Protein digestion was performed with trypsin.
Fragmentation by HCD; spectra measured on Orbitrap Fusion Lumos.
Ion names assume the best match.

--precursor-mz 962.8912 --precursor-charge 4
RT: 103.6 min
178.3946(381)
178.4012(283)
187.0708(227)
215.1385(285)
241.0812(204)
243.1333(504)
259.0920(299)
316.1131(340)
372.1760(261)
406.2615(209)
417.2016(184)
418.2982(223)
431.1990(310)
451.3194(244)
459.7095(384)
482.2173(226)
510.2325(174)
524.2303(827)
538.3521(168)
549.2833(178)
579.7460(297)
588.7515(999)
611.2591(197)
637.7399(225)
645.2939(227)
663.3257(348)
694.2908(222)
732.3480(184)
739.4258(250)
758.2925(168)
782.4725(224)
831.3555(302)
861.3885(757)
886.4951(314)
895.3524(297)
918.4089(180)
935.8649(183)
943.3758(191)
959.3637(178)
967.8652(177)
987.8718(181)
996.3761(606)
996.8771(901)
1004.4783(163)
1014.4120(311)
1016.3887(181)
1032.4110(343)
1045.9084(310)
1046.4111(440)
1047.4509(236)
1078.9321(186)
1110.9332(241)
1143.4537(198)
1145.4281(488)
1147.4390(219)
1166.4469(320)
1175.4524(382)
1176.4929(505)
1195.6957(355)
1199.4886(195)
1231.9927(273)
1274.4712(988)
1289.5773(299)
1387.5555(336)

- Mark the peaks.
  482.2173 -> y3, 611.2591 -> y4, 758.2925 -> y5, 895.3524 -> y6, 1032.4110 -> y7, 1147.4390 -> y8, 967.8652 -> y15 2+, 996.3761 -> y16 2+, 1045.9084 -> y17 2+, 549.2833 -> b2, 663.3257 -> b3, 959.3637 -> b5, 1016.3887 -> b6, 1145.4281 -> b7, 1274.4712 -> b8, 1387.5555 -> b9, 831.3555 -> y6-CH4SO, 935.8649 -> y15-CH4SO 2+, 987.8718 -> y16-NH3 2+, 1166.4469 -> y19-NH3 2+, 732.3480 -> b4-H3PO4, 861.3885 -> b5-H3PO4, 918.4089 -> b6-H3PO4, 1047.4509 -> b7-H3PO4, 1176.4929 -> b8-H3PO4, 1289.5773 -> b9-H3PO4, 406.2615 -> a1, 187.0708 -> int EG, 215.1385 -> int EI-CO, 241.0812 -> int EE-H2O, 243.1333 -> int EI, 259.0920 -> int EE, 316.1131 -> int EGE, 372.1760 -> int EEI, 996.8771 -> y16 2+ 13C, 1046.4111 -> y17 2+ 13C

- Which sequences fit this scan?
  [TMTpro]-EDNS[Phospho]EGEEILEEVGGDLEEEDDHHM[Oxidation]EFC[Carbamidomethyl]R
Match confidence: 0.99

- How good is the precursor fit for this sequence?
  The error is +1.2 ppm relative to the theoretical m/z of 962.8901.

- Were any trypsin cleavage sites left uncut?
  There are none.